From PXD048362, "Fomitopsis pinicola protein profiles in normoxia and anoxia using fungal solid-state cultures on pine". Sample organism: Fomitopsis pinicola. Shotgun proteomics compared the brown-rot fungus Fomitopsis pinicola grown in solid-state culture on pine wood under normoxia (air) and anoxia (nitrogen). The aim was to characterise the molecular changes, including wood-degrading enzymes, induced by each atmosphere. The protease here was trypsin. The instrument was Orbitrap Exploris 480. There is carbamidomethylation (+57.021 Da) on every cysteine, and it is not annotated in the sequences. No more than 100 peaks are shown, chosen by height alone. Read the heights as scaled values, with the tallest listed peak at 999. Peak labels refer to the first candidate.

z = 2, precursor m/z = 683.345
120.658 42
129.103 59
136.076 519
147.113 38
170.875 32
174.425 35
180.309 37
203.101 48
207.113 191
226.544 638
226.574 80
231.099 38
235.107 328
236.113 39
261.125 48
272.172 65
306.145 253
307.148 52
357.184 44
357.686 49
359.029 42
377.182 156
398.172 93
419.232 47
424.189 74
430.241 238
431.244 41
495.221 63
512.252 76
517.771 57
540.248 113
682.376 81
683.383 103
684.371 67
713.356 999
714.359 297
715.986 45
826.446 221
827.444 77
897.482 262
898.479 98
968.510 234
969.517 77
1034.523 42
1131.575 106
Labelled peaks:
mz,ion
713.356,y7
136.076,imm(Y)
235.107,b2
714.359,y7 M+1
897.482,y9
306.145,int. AYA
430.241,y4
968.510,y10
826.446,y8
207.113,a2
377.182,int. AYAA
540.248,b5
1131.575,y11
898.479,y9 M+1
398.172,b3
969.517,y10 M+1
827.444,y8 M+1
512.252,a5
272.172,y2
307.148,int. AYA M+1
419.232,int. YAAI
357.184,y7^2
431.244,y4 M+1
236.113,b2 M+1
Match: YAYAAIPADGTPR
P(correct): 70%
Competing matches: YAYAAIPAEGSPR 25%
The evidence is split between these peptides.
Measured neutral mass: 1364.675 Da